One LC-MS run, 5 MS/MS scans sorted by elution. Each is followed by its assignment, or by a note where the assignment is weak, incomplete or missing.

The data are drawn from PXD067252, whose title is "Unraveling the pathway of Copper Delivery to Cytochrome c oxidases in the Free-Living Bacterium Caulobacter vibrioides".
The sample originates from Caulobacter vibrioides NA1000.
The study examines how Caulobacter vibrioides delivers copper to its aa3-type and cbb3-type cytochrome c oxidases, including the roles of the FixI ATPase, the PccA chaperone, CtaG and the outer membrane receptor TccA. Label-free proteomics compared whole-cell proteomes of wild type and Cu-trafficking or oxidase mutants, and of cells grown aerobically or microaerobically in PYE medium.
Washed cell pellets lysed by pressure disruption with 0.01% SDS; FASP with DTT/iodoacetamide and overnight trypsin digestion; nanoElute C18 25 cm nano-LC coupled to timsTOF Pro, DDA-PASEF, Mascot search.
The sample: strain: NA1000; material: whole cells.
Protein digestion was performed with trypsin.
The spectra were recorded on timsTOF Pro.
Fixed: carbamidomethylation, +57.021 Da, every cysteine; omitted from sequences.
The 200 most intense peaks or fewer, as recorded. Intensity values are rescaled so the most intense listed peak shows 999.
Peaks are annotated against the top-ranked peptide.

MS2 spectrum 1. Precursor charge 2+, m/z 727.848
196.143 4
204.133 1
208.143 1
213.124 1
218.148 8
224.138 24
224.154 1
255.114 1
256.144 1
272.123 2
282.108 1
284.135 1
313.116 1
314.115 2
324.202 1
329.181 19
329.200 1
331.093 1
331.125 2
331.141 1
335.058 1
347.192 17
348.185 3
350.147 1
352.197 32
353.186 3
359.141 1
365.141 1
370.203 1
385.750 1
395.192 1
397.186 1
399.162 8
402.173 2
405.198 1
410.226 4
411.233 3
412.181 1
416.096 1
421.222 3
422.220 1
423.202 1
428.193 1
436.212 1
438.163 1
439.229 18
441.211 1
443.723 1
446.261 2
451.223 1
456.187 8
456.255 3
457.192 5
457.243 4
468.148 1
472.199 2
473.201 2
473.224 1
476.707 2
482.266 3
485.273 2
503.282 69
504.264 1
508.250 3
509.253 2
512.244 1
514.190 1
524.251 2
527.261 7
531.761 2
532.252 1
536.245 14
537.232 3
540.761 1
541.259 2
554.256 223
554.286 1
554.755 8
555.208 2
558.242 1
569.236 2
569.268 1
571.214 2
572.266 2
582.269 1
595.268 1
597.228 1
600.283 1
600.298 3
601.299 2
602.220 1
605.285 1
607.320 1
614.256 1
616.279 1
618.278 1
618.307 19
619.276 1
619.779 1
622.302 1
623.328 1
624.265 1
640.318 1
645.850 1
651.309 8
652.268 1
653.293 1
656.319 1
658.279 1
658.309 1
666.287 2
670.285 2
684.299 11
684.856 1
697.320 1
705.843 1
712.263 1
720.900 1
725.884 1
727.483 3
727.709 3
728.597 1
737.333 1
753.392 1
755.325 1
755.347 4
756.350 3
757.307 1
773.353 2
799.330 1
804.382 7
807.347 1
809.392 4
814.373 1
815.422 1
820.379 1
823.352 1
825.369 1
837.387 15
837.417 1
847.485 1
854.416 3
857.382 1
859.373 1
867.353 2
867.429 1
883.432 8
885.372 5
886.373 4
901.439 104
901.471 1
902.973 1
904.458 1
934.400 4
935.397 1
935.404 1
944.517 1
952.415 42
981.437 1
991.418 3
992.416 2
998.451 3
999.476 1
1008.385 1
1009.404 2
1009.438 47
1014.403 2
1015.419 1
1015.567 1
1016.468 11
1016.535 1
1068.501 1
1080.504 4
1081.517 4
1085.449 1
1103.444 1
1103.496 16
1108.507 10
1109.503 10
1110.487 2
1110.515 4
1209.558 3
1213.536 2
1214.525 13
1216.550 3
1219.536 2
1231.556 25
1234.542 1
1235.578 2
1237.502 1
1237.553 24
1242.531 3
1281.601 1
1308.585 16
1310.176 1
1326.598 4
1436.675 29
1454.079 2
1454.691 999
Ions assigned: none made
Candidate sequences: no peptide assigned
Measured neutral mass: 1453.681 Da

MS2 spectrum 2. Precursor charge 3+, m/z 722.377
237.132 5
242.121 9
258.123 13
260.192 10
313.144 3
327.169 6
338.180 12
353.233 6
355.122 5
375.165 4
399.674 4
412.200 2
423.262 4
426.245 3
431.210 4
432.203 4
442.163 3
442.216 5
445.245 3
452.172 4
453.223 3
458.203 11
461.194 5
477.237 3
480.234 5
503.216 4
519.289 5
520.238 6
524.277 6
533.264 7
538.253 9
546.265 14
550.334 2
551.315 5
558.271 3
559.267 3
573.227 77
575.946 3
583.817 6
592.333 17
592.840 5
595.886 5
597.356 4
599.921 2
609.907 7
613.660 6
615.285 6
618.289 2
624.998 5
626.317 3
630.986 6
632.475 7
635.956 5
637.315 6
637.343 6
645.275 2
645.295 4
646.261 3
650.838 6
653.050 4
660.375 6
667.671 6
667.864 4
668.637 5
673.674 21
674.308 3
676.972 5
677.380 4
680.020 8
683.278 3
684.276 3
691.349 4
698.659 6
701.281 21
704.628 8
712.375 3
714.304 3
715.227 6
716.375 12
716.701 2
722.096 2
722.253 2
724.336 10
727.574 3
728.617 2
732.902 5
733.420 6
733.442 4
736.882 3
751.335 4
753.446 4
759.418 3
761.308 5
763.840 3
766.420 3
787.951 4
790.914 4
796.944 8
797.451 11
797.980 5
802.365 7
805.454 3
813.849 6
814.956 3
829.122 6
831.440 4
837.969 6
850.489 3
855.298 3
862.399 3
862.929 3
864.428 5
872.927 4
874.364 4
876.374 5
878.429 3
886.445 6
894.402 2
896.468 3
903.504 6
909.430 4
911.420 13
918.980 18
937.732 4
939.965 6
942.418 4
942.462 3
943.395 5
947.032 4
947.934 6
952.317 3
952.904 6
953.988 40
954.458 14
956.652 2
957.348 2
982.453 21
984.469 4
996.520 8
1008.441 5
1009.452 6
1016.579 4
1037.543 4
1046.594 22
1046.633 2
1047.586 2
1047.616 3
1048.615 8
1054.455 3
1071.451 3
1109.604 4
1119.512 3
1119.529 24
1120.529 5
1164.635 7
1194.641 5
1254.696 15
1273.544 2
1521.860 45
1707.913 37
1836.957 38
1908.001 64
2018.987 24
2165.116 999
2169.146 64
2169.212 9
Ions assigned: none made
Candidate sequences: none found
Measured neutral mass: 2164.109 Da

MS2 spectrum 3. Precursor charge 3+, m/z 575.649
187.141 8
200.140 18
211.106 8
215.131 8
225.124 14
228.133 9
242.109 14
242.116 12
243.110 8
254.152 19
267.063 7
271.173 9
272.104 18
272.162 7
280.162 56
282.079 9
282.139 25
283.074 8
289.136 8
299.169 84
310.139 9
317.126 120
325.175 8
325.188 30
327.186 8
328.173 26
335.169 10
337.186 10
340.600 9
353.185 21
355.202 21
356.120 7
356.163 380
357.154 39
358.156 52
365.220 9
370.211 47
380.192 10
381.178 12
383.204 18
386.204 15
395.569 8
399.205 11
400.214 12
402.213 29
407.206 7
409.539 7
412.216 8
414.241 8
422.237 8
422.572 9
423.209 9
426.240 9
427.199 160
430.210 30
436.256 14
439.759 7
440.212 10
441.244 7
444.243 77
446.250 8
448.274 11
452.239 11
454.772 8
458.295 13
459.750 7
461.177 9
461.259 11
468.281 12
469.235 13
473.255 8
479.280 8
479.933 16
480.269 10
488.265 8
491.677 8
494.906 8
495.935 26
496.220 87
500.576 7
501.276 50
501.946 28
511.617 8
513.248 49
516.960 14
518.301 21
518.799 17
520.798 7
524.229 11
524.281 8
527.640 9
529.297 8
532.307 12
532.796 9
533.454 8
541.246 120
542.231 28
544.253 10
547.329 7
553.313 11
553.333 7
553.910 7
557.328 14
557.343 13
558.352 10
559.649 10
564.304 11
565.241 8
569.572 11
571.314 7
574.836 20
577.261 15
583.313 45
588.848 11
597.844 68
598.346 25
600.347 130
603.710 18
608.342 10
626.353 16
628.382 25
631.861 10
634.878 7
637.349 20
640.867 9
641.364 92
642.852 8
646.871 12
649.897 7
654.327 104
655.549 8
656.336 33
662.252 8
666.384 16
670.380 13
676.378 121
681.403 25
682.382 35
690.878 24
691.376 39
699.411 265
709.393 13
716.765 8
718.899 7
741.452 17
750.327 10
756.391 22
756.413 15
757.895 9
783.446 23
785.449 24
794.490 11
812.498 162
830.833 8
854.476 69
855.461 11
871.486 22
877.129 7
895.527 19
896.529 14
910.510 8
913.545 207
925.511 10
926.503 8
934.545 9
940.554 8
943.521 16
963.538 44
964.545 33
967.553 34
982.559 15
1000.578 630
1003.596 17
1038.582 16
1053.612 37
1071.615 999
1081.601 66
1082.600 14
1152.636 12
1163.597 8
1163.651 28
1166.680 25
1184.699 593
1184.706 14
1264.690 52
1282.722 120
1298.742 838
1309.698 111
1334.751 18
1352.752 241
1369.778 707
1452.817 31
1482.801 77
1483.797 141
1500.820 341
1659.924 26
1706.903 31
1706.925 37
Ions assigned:
  444.243 y4
  600.347 y5
  699.411 y6
  812.498 y7
  913.545 y8
  1000.578 y9
  1071.615 y10
  1184.699 y11
  1298.742 y12
  1369.778 y13
  1500.820 y14
  225.124 b2
  356.163 b3
  427.199 b4
  541.246 b5
  654.327 b6
  200.140 y2-H2O
  583.313 y5-NH3
  681.403 y6-H2O
  682.382 y6-NH3
  794.490 y7-H2O
  895.527 y8-H2O
  448.274 y8-H2O++
  982.559 y9-H2O
  1053.612 y10-H2O
  1166.680 y11-H2O
  640.867 y12-H2O++
  1352.752 y13-NH3
  1482.801 y14-H2O
  1483.797 y14-NH3
  399.205 a4
  513.248 a5
  228.133 internal-NL
  254.152 internal-LAS-H2O
  272.162 internal-LAS
  299.169 internal-ANL
  317.126 internal-MAN
  370.211 internal-ANLA
  383.204 internal-RPE
  386.204 internal-NLAS
  430.210 internal-IMAN
  896.529 y8-H2O isotope
Candidate sequences:
1. (-18.01)-EIMANLASTIVRPEAK	75%
Measured neutral mass: 1723.925 Da

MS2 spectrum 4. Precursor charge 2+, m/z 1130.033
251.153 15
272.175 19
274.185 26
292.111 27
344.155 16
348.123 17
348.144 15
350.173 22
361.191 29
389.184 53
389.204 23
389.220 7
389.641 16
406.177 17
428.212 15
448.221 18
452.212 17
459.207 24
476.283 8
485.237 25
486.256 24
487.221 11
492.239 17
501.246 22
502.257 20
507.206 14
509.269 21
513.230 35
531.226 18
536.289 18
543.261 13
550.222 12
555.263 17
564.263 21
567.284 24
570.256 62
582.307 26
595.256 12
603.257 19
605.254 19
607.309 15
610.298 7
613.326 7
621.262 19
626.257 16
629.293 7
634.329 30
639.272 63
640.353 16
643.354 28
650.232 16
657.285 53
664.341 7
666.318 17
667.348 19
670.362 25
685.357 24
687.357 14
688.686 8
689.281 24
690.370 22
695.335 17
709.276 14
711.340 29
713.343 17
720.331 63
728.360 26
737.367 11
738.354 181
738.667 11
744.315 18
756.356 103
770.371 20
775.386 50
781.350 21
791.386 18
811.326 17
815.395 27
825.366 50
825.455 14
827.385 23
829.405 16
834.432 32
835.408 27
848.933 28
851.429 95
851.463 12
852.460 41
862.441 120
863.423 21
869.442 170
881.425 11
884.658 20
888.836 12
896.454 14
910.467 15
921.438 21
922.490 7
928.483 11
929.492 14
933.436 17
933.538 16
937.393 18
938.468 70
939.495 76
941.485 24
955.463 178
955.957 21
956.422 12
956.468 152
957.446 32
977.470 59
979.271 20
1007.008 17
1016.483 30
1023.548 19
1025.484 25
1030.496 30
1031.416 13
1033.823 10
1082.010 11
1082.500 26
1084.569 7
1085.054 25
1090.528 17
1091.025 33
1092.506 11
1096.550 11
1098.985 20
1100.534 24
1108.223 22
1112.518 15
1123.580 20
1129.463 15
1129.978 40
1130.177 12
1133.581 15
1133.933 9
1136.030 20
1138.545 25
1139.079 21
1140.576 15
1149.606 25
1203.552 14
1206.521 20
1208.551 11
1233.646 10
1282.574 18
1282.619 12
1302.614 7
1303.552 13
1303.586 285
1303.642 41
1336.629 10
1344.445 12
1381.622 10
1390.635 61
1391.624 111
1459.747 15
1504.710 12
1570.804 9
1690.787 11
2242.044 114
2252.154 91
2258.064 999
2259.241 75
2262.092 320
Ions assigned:
  274.185 y2
  389.220 y3
  536.289 y4
  607.309 y5
  664.341 y6
  862.441 y8
  977.470 y9
  1092.506 y10
  1206.521 y11
  1303.586 y12
  1390.635 y13
  955.463 y18++
  350.173 b3
  513.230 b4
  570.256 b5
  657.285 b6
  756.356 b7
  869.442 b8
  1282.574 b12
  595.256 y11-NH3++
  639.272 b6-H2O
  738.354 b7-H2O
  851.429 b8-H2O
  938.468 b9-H2O
  485.237 a4
  629.293 a6
  728.360 a7
  955.957 y18++ isotope
Candidate sequences:
1. TTFYGSVLSPNN(+0.98)DPTGAFDVR	65%
2. TTFYGSVLSPN(+0.98)NDPTGAFDVR	30%
The site of the modification is ambiguous.
Measured neutral mass: 2258.051 Da

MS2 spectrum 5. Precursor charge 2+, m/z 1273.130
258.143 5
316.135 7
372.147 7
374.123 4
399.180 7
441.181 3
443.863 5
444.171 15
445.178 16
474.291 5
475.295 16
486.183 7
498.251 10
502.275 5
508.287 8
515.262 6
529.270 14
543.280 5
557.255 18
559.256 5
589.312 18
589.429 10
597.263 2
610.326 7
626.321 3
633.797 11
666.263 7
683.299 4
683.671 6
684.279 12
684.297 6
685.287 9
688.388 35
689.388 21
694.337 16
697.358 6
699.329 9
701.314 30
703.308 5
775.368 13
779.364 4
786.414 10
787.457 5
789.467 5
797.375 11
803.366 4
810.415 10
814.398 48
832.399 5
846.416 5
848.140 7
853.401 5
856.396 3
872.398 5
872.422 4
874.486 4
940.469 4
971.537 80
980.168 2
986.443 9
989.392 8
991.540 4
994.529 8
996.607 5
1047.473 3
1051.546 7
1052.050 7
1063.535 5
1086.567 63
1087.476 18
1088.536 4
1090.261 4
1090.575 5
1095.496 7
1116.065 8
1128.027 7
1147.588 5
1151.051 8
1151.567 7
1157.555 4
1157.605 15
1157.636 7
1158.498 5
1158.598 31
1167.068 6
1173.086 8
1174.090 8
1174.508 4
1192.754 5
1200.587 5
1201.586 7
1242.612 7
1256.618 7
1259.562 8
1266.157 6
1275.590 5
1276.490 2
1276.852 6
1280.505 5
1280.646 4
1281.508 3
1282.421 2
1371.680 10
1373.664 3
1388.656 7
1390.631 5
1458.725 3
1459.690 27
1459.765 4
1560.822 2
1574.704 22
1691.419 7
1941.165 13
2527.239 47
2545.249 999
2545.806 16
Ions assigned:
  474.291 y4
  589.312 y5
  688.388 y6
  787.457 y7
  874.486 y8
  971.537 y9
  1086.567 y10
  1157.605 y11
  1051.546 y21++
  1116.065 y22++
  1173.086 y23++
  444.171 b4
  557.255 b5
  701.314 b7
  814.398 b8
  986.443 b10
  1087.476 b11
  1174.508 b12
  1388.656 b14
  1459.690 b15
  1574.704 b16
  683.299 b7-H2O
  684.279 b7-NH3
  797.375 b8-NH3
  853.401 b9-H2O
  2545.249 p
  258.143 internal-LGS
  498.251 internal-PSVVD
  685.287 b7-NH3 isotope
  689.388 y6 isotope
  1052.050 y21++ isotope
Candidate sequences:
1. AENELGSLGDTSTLADPSVVDDLVK	90%
Backbone bonds with an ion: 17 of 24 | Measured neutral mass: 2544.245 Da